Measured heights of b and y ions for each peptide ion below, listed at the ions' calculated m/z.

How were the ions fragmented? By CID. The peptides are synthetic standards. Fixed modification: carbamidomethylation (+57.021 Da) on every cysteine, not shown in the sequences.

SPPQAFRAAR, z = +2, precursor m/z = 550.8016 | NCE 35
458.7592 100.00 "y8++"
507.2856 95.75 "y9++"
926.4843 91.50 "b9"
916.5112 55.32 "y8"
175.1190 34.03 "y1"
819.4584 29.79 "y7"
317.1932 21.28 "y3"
784.4100 19.15 "b7"
185.0921 17.02 "b2"
410.2034 14.89 "b4"
481.2405 12.77 "b5"
620.3627 12.77 "y5"
691.3998 12.77 "y6"
473.2943 10.64 "y4"
855.4471 10.64 "b8"
463.7458 8.51 "b9++"
628.3090 8.51 "b6"
246.1561 6.38 "y2"
282.1448 6.38 "b3"
392.7086 6.38 "b7++"
346.2036 4.25 "y6++"
428.2272 4.25 "b8++"

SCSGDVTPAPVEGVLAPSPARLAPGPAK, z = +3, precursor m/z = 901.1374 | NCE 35
998.0729 100.00 "y21++"
1048.5968 68.99 "y22++"
1227.6711 20.00 "y26++"
1098.1310 17.00 "y23++"
1184.1552 10.00 "y25++"
707.2665 7.00 "b7"
1155.6444 6.00 "y24++"
606.2188 4.00 "b6"
914.0280 4.00 "y19++"
489.2982 3.00 "y10++"
865.5016 3.00 "y18++"
949.5466 3.00 "y20++"
507.1504 2.00 "b5"
581.3406 2.00 "y12++"
1161.6738 2.00 "y12"
469.2769 1.00 "y5"
616.8591 1.00 "y13++"
751.4461 1.00 "y16++"
1232.7109 1.00 "y13"

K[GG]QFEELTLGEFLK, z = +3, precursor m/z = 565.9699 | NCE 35
593.3293 100.00 "y5"
552.2902 68.02 "b8++"
495.7482 29.00 "b7++"
706.4134 28.00 "y6"
445.2243 24.00 "b6++"
776.3574 23.00 "b5"
807.4611 16.00 "y7"
404.2342 11.00 "y7++"
663.3530 11.00 "y11++"
775.3985 11.00 "b12++"
536.3079 10.00 "y4"
718.8564 9.00 "b11++"
727.3823 9.00 "y12++"
518.2722 7.00 "b3"
460.7762 6.00 "y8++"
645.3223 6.00 "b10++"
889.4414 6.00 "b6"
353.7103 5.00 "y6++"
580.8010 5.00 "b9++"
407.2653 4.00 "y3"
647.3148 4.00 "b4"
371.2037 3.00 "b2"
525.2975 3.00 "y9++"
990.4891 3.00 "b7"
260.1969 2.00 "y2"
268.6576 2.00 "y4++"
324.1610 2.00 "b4++"
388.6823 2.00 "b5++"
589.8188 2.00 "y10++"
920.5452 1.00 "y8"

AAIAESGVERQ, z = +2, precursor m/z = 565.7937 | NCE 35
984.5109 100.00 "b10"
675.3420 92.68 "y6"
494.7565 80.47 "y9++"
875.4218 65.87 "y8"
804.3846 63.43 "y7"
588.3100 60.99 "y5"
432.2201 56.10 "y3"
492.7591 48.78 "b10++"
543.2773 48.78 "b6"
456.2453 46.34 "b5"
699.3672 39.01 "b8"
303.1775 34.16 "y2"
828.4098 29.27 "b9"
256.1656 19.51 "b3"
327.2027 19.51 "b4"
531.2885 19.51 "y4"
438.2145 9.75 "y8++"
600.2988 9.75 "b7"
530.2751 7.32 "y10++"
988.5058 7.32 "y9"
402.6960 4.88 "y7++"

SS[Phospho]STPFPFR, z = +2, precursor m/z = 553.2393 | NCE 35
663.3613 100.00 "y5"
419.2401 45.00 "y3"
443.1174 18.99 "b4"
687.2385 12.00 "b6"
764.4090 6.00 "y6"
332.1843 5.00 "y5++"
851.4410 5.00 "y7"
426.2242 4.00 "y7++"
566.3085 4.00 "y4"
255.0377 3.00 "b2"
283.6579 3.00 "y4++"
322.1874 3.00 "y2"
509.7233 3.00 "y8++"
540.1701 3.00 "b5"
175.1190 2.00 "y1"
382.7081 2.00 "y6++"
784.2913 1.00 "b7"
931.3597 1.00 "b8"

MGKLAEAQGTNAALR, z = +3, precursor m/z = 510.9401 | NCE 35
702.3893 100.00 "y7"
415.7276 90.92 "y8++"
700.3862 54.54 "y14++"
359.2401 45.46 "y3"
544.3202 45.46 "y5"
494.2500 39.40 "b10++"
701.3651 39.40 "b7"
586.7900 36.35 "b12++"
430.2773 33.33 "y4"
645.3679 27.27 "y6"
551.2860 24.24 "y11++"
630.3279 24.24 "b6"
443.7262 21.22 "b9++"
451.2462 21.22 "y9++"
501.2854 21.22 "b5"
351.6983 18.18 "y7++"
829.4236 18.18 "b8"
830.4479 15.15 "y8"
317.1642 12.12 "b3"
288.2030 9.09 "y2"
622.3086 9.09 "b13++"
671.8755 9.09 "y13++"
678.8506 9.09 "b14++"
175.1190 6.06 "y1"
323.1876 6.06 "y6++"
886.4451 6.06 "b9"
607.8280 3.03 "y12++"